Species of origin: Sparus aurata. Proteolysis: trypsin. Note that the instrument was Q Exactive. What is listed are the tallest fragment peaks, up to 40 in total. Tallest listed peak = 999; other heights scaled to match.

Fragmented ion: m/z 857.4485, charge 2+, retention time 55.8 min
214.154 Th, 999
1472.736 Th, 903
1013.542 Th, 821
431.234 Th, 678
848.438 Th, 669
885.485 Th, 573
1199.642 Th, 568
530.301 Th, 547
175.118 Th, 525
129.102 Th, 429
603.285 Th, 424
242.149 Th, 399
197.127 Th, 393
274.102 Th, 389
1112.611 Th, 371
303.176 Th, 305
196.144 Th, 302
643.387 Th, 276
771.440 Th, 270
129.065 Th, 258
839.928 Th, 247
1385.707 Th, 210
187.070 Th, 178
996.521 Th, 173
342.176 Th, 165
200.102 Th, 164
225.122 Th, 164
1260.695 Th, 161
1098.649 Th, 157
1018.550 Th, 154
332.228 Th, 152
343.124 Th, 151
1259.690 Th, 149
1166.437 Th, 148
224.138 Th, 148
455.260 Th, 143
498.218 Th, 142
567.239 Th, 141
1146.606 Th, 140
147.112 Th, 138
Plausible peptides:
#1 QISGESVQNQLVQQR (confidence 99%)
Modifications: none | Monoisotopic mass: 1712.8806 Da | Taxon: Sparus aurata | Measured neutral mass: 1712.882 Da
Explained peaks: 214.154 = a2; 1472.736 = y13; 1013.542 = y8; 431.234 = y3; 848.438 = prec-H2O 2+; 885.485 = y7; 1199.642 = y10; 530.301 = y4; 175.118 = y1; 242.149 = b2; 274.102 = int SGE; 1112.611 = y9; 303.176 = y2; 643.387 = y5; 771.440 = y6; 1385.707 = y12; 187.070 = int GE; 996.521 = y8-NH3; 342.176 = int VQN; 225.122 = b2-NH3; 224.138 = b2-H2O; 455.260 = int NQLV; 498.218 = b5-NH3